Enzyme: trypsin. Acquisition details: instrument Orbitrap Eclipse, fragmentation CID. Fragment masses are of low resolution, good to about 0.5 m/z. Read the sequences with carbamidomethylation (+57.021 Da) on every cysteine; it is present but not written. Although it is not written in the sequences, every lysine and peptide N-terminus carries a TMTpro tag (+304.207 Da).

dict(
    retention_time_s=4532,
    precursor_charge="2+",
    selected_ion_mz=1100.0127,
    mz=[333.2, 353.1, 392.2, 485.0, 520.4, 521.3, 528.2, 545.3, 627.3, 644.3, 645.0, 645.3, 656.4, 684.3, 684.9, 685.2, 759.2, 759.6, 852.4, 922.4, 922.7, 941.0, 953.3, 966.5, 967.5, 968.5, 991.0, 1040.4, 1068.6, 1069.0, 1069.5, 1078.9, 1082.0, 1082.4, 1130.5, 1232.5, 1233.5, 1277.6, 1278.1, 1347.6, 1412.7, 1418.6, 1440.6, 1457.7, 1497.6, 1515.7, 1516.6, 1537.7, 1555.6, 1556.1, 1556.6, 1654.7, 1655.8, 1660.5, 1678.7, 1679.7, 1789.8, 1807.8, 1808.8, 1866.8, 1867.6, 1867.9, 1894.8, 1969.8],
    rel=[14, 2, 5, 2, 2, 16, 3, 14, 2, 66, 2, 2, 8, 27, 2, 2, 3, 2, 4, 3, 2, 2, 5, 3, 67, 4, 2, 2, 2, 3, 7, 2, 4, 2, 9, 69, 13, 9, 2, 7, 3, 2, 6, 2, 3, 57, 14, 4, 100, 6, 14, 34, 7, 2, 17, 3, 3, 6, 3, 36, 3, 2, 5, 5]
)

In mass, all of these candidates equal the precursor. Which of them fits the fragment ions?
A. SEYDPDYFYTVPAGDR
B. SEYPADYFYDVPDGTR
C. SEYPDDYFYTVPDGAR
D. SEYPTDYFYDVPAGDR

B. Matched fragment ions of the b and y series: 6 for A, 23 for B, 7 for C and 8 for D.

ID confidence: 99%
Peak assignments:
1555.6 b10
1232.5 y10
967.5 b6
644.3 y6
1515.7 y13
1866.8 b13
1654.7 b11
684.3 b3
1678.7 y14
521.3 b2
333.2 y3
1516.6 y13 iso1
545.3 y5
1233.5 y10 iso1
1130.5 b7
1277.6 b8
656.4 a3
1347.6 y11
1069.5 y9
1655.8 b11 iso1
1440.6 b9
1807.8 y15
392.2 b1
852.4 b5
968.5 b6 iso1
1537.7 b10-18
1679.7 y14 iso1
1497.6 y13-18
1789.8 y15-18
1412.7 a9
528.2 y5-17
922.4 y8
759.2 y7
1808.8 y15 iso1
1418.6 y12
627.3 y6-17